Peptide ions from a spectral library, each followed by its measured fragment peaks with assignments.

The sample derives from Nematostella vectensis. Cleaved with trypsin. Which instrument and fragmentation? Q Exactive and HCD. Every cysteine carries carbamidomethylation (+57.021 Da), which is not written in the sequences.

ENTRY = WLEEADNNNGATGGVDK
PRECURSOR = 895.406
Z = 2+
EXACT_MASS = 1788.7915
                   m/e  RelativeIntensity (%)                    ion
====================================================================
               126.055                      6
               129.103                     63                 y1-H2O
               130.065                      8
               130.086                     15                 y1-NH3
               136.076                     38
               138.055                      9
               147.113                     38                     y1
               159.092                     40             W immonium
               170.061                      7
               175.120                      6
               200.144                     33
               201.124                     10
               209.667                      6
               227.154                     15
               230.077                      7            internal DN
               244.129                      7                 y2-H2O
               255.148                     62
               259.091                     11            internal EE
               262.140                     55                     y2
               272.176                    100                     a2
               283.144                     11
               300.171                     35                     b2
               347.155                     10
               376.183                     50
               412.189                      9
               429.213                     13                     b3
               475.252                     61                     y5
               500.368                      6
               541.234                      8
               558.249                      8
               567.739                      7
               576.307                     43
               638.316                      7
               704.355                     26                     y8
               790.121                      7
               818.406                     11                     y9
               878.377                      9
               886.403                     11        precursor-H2O++
               886.899                     15   precursor-H2O++ iso1
               932.445                     12                    y10
               933.769                      8
              1003.429                     10
              1046.484                     13                    y11
              1123.496                      9
              1150.503                     25
              1151.487                     26
              1161.514                     28                    y12
              1232.554                     41                    y13
              1286.552                      7
              1314.561                     24
              1315.582                      7
              1361.593                     32                    y14
              1362.617                     12
              1414.640                     10
              1473.619                      9                y15-NH3
              1490.634                     32                    y15
              1491.668                     10
              1527.677                     12
              1642.696                      9
How sure: very high, 99%

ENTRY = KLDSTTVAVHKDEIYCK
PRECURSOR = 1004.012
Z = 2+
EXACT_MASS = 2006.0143
                   m/e  RelativeIntensity (%)                    ion
====================================================================
               181.097                     12
               199.108                     10
               224.172                      8                 b2-H2O
               266.161                      9            internal HK
               289.131                      9                 y2-H2O
               307.144                    100                     y2
               357.213                     47                     b3
               395.807                     10
               417.126                     11
               458.007                     10
               470.207                     83                     y3
               583.295                     21                     y4
               623.310                     34              y10-NH3++
               646.335                     10                     b6
               712.330                     16                     y5
               745.411                     40                     b7
               786.376                     11
               816.450                     21                     b8
               827.359                     41                     y6
               883.423                     17                  y15++
               883.928                     21             y15++ iso1
               915.514                     47                     b9
               930.964                     16                  b16++
               931.462                     36              y16-NH3++
               939.961                     15                  y16++
               955.466                     35                     y7
               986.512                     34
               987.493                     12
               995.005                     22        precursor-H2O++
               995.509                     46        precursor-NH3++
              1052.589                     16                    b10
              1092.511                     60                     y8
              1181.624                     15
              1191.591                     48                     y9
              1211.010                     11
              1262.628                     49                    y10
              1295.709                     12                    b12
              1361.671                     19                    y11
              1362.708                     13
              1462.730                     15                    y12
              1537.808                     16                    b14
              1640.090                     11
              1700.887                     15                    b15
              1827.299                     12
How sure: very high, 99%

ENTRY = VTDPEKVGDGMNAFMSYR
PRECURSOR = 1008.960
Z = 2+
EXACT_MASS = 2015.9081
                   m/e  RelativeIntensity (%)                    ion
====================================================================
               147.113                      2
               171.113                      3
               175.119                      9                     y1
               183.150                      5
               186.124                      3
               199.108                      6
               211.145                      8
               213.088                      2
               226.155                      2
               227.102                     19
               228.136                      2
               240.135                      6
               244.129                      3
               244.167                      5
               258.146                      3
               285.155                     20
               298.141                      3                 b3-H2O
               301.187                     24
               316.151                      5                     b3
               324.229                      3
               337.188                      2       internal PEK-H2O
               338.185                      3                     y2
               342.131                      7           internal DPE
               355.198                     27           internal PEK
               356.231                      8
               372.135                      2
               381.251                      3
               384.225                      8
               414.271                     24
               425.216                      6                     y3
               436.260                      6
               452.291                      2
               453.294                      3
               454.264                     13          internal PEKV
               470.226                      6          internal DPEK
               482.283                      2
               542.250                      6                     b5
               556.258                      5                     y4
               592.356                      2
               595.368                      6
               607.402                      2
               608.385                      3
               609.385                      3
               624.407                     55
               625.411                    100
               626.317                      9        internal PEKVGD
               649.372                      3
               670.343                      7                     b6
               679.455                      2
               680.457                      5
               691.431                      2
               703.327                      8                     y5
               707.446                     11
               708.448                     26
               721.334                      5
               724.487                      6
               737.471                      2
               738.342                     14                  y13++
               748.452                      3
               751.405                      5                 b7-H2O
               764.473                      5
               765.469                     22
               769.411                     14                     b7
               774.365                      2                     y6
               795.474                      9
               816.867                     30
               838.529                      5
               842.386                      3              y15-H2O++
               842.884                      6              y15-NH3++
               851.389                     49                  y15++
               851.548                      2
               888.410                      6                     y7
               909.414                      3
               941.461                      8                     b9
               955.994                      7
               959.428                      2                  y17++
               973.594                      3
               990.625                      5
               999.962                      6        precursor-H2O++
              1019.459                      3                     y8
              1020.435                      9
              1021.454                      6
              1076.461                     33                     y9
              1119.050                      3
              1122.446                      3
              1183.514                      5
              1191.514                      7                    y10
              1220.514                      6
              1221.505                      6
              1248.513                     61                    y11
              1248.781                      2
              1330.593                      8
              1331.574                      4
              1332.599                      3
              1347.586                     36                    y12
              1415.695                      6
              1475.687                      8                    y13
              1632.747                      8
              1701.769                      2                    y15
              1702.790                      5
How sure: very high, 99%

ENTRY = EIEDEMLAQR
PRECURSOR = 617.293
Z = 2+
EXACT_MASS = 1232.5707
                   m/e  RelativeIntensity (%)                    ion
====================================================================
                86.097                     41           L/I immonium
                91.345                      1
                95.824                      2
                95.900                      1
                97.934                      3
               102.055                     35                     a1
               104.053                      2             M immonium
               110.071                      2
               110.156                      2
               110.162                      1
               116.071                      2
               120.081                      6
               129.066                     10
               129.102                     16
               130.050                      2
               130.086                      6
               136.076                      7
               141.066                      2
               147.112                      3
               157.134                      2
               159.091                      2
               170.117                      2
               171.112                      2
               171.150                      2
               173.129                      2
               175.119                     25                     y1
               187.107                      2
               197.128                     54
               199.144                      3
               201.124                     16
               203.121                      3
               204.134                      3
               213.086                      2
               213.543                      2
               215.139                    100                     a2
               215.160                      2
               222.907                      1
               225.123                     23                 b2-H2O
               227.067                     10        internal ED-H2O
               229.118                     19
               240.135                      3
               243.133                     19                     b2
               245.077                     26            internal ED
               258.146                      2
               260.196                      2
               267.108                      2
               286.151                      5                 y2-NH3
               302.135                      7
               303.177                     22                     y2
               326.170                      2
               338.096                      3
               354.165                      9                 b3-H2O
               356.110                     14       internal EDE-H2O
               357.190                      3                 y3-NH3
               358.155                      2
               369.178                      1
               373.208                      2
               374.119                     10           internal EDE
               374.214                     49                     y3
               376.116                      3           internal DEM
               379.539                      1
               393.139                      3
               401.203                      9
               411.151                      3
               469.193                     13                 b4-H2O
               470.270                      3                 y4-NH3
               487.147                      6
               487.299                     35                     y4
               500.267                      2
               523.779                      2
               530.805                      2
               552.328                      1
               598.235                     10                 b5-H2O
               722.344                      2
               747.383                     21                     y6
               782.383                      2
               804.372                      2
               833.442                      2
               851.402                      3
               862.408                     38                     y7
               890.445                      7
               973.441                      9                 y8-H2O
               991.448                     47                     y8
              1004.523                      6
              1005.507                      2
How sure: very high, 99%

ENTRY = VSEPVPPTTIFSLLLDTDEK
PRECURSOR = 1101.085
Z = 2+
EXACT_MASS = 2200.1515
                   m/e  RelativeIntensity (%)                    ion
====================================================================
               159.092                      4
               169.097                      4                 b2-H2O
               169.134                     14         internal PV-CO
               175.119                      1
               187.108                      4                     b2
               187.771                      1
               187.866                      1
               187.882                      1
               197.128                     12            internal PV
               199.071                      2
               199.108                      1            internal PT
               201.124                      2            internal SL
               204.135                      4
               209.092                      1        internal EP-H2O
               215.139                      1            internal TI
               227.102                      4            internal EP
               229.118                      1            internal LD
               232.112                     10
               258.145                      3                 y2-H2O
               260.106                     10
               276.155                      5                     y2
               296.124                      3       internal SEP-H2O
               296.161                      1           internal PPT
               296.196                      6
               298.141                      9                 b3-H2O
               303.202                      3
               314.134                      4           internal SEP
               316.150                      3                     b3
               354.166                      3
               370.196                      3
               373.189                      4
               383.230                      2
               395.191                      9                 b4-H2O
               397.209                      1          internal PPTT
               411.224                      1
               413.202                     11                     b4
               413.249                      1
               425.238                      1
               431.261                      3
               453.234                      4
               466.266                      3
               470.204                      1
               484.278                      6                     a5
               488.215                      6
               492.229                      4                     y4
               494.260                      7                 b5-H2O
               510.294                      2         internal PPTTI
               512.272                      7                     b5
               555.277                      3
               566.318                      3
               594.327                      5
               607.256                      5                     y5
               628.347                      6
               657.363                      2        internal PPTTIF
               671.407                      2
               674.296                      3
               707.415                      1
               720.344                      6                     y6
               797.426                      1
               833.423                      3                     y7
               835.464                      3
               836.451                      5              y15-H2O++
               845.450                    100                  y15++
               845.824                      1
               857.473                      1
               970.551                      3
              1009.517                      1
              1023.534                      4
              1033.542                      4                     y9
              1034.517                      1
              1080.505                      1
              1083.642                      2
              1110.566                      4
              1180.619                      7                    y10
              1191.606                      4
              1198.671                      5
              1209.620                      3
              1212.624                      1
              1224.576                      3
              1270.182                     15
              1293.677                      1                    y11
              1294.698                      1
              1311.606                      5
              1349.705                      1
              1362.694                      1
              1381.679                      7
              1394.779                      2
              1414.734                      4
              1424.674                      5
              1495.804                      1                    y13
              1496.782                      1
              1499.827                      3
              1523.769                      1
              1528.732                      6
              1529.756                      2
              1592.825                      6                    y14
              1671.881                      4                y15-H2O
              1689.895                     41                    y15
              1829.866                      2
              1886.003                      2                    y17
How sure: very high, 99%

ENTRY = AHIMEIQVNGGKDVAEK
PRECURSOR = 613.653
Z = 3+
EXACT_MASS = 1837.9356
                   m/e  RelativeIntensity (%)                    ion
====================================================================
               129.065                      2
               129.102                     26                 y1-H2O
               130.086                     11                 y1-NH3
               136.076                     33
               136.086                      6
               140.047                      3
               147.113                     16                     y1
               156.077                      4
               159.091                      3
               164.195                      2
               166.061                      8
               169.134                      3
               173.129                     15
               175.119                      7
               181.109                     16                     a2
               183.112                      2
               192.077                     24
               200.138                      2
               201.087                      3
               201.123                     18
               209.103                    100                     b2
               211.144                      2
               213.161                      2
               217.137                      4
               223.155                      2
               235.144                     55
               240.134                      3
               242.149                      8
               245.131                      3
               258.146                      3                 y2-H2O
               261.090                      9
               263.139                     24
               272.172                      4
               276.156                      4                     y2
               304.179                      3                 b3-H2O
               319.497                      2
               320.160                      2
               322.187                     32                     b3
               342.241                      2
               345.200                      2                   y6++
               346.176                     22
               347.191                      4                     y3
               348.181                      3                   b6++
               353.182                      3
               364.185                     19
               374.174                     15           internal IME
               383.204                      8
               402.216                      4                   y8++
               412.212                      3                   b7++
               417.249                      4
               432.735                      2
               445.246                     14
               446.259                      9                     y4
               453.226                      8                     b4
               455.192                      2
               459.239                     12                   y9++
               463.254                      7
               466.254                     20
               483.261                     10
               500.261                      2              y10-NH3++
               502.237                      2
               537.290                     41
               538.269                      2              b10-H2O++
               555.275                      3
               561.285                      4                     y5
               564.292                      8              y11-NH3++
               582.269                     29                     b5
               589.977                     14
               597.306                      2
               602.306                      3
               604.303                      3
               605.314                      3
               607.976                      2       precursor-NH3+++
               629.340                      9                  y12++
               652.316                     48
               657.339                      2
               688.850                      2
               693.861                      4                  y13++
               695.351                     21                     b6
               712.379                      3
               746.396                      4                     y7
               753.362                      3
               759.387                     14                  y14++
               765.398                     67
               803.425                     16                     y8
               815.924                     22                  y15++
               823.416                     17                     b7
               864.473                     20
               870.424                      2
               875.442                      3              y16-H2O++
               900.443                      8                 y9-NH3
               911.428                      3
               917.463                     32                     y9
               965.515                     58
               999.509                      2                y10-NH3
              1016.531                     15                    y10
              1127.553                      4                y11-NH3
              1144.597                      7                    y11
              1405.585                      2
              1454.025                      2
How sure: very high, 99%